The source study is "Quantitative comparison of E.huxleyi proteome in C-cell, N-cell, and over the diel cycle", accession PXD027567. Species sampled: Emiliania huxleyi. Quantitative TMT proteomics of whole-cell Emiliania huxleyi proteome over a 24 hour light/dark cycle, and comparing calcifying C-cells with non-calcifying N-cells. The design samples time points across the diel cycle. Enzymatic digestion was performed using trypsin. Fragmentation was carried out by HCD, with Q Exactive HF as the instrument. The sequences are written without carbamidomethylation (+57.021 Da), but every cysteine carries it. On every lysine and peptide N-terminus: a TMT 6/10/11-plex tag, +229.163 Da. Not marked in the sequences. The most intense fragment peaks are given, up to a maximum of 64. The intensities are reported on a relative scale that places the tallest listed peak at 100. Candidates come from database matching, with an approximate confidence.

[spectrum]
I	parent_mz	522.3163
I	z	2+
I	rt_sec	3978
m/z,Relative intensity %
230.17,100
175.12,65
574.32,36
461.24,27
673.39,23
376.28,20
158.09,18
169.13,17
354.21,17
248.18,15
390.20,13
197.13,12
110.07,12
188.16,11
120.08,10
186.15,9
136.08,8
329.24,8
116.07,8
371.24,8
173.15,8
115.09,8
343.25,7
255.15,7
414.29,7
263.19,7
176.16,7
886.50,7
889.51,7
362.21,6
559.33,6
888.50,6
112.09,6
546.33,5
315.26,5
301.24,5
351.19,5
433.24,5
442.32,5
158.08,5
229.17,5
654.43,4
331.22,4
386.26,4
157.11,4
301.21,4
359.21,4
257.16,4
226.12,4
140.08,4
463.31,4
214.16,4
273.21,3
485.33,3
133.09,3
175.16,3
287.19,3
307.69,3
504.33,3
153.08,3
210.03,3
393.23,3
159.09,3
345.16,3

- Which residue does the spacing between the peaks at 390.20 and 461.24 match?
  The observed gap, 71.04, agrees with the residue mass of alanine (A), 71.04.

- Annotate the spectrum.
  y1 at 175.12, y3 at 371.24, y6 at 654.43, b1 at 390.20, b2 at 461.24, b3 at 574.32, b4 at 673.39, y1-H2O at 157.11, y1-NH3 at 158.09, y2-NH3 at 257.16, y3-NH3 at 354.21, a1 at 362.21, a2 at 433.24, a3 at 546.33, imm R-NH3 at 112.09, cleaved tag at 230.17

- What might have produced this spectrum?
  #1 CALVPVR: very likely

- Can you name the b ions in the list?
  b1, b2, b3 and b4.

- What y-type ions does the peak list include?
  y1, y3 and y6.